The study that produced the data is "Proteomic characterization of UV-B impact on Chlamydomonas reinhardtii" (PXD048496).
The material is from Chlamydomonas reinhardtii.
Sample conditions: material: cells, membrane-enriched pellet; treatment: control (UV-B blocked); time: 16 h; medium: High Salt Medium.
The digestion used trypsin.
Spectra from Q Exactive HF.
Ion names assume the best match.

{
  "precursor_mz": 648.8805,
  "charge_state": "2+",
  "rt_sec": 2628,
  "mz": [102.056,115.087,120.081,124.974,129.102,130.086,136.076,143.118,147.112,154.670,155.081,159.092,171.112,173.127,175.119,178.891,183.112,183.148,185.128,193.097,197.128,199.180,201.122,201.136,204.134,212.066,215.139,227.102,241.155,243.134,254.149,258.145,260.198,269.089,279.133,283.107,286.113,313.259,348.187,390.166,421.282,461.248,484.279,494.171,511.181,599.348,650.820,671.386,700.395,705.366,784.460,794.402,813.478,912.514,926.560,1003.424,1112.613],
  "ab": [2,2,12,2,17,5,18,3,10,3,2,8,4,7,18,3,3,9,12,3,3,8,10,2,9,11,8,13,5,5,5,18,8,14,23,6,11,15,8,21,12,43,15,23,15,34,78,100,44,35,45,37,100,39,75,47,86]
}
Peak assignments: 175.12 [y1], 599.35 [y5], 700.40 [y6], 813.48 [y7], 926.56 [y8], 1112.61 [y10], 185.13 [b2], 484.28 [b5], 102.06 [imm. E]
Leading candidate: AIGEIITPVVER 99%
Modified residues: none
Elemental formula: C58H101N15O18
Error: +1.2 ppm
Share of listed intensity explained: 33%
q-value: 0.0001
Protein: CCR4-NOT transcription complex subunit 1 (CHLRE_14g632950v5, A0A2K3CYY3)
Protein positions: 1221-1232
Species: Chlamydomonas reinhardtii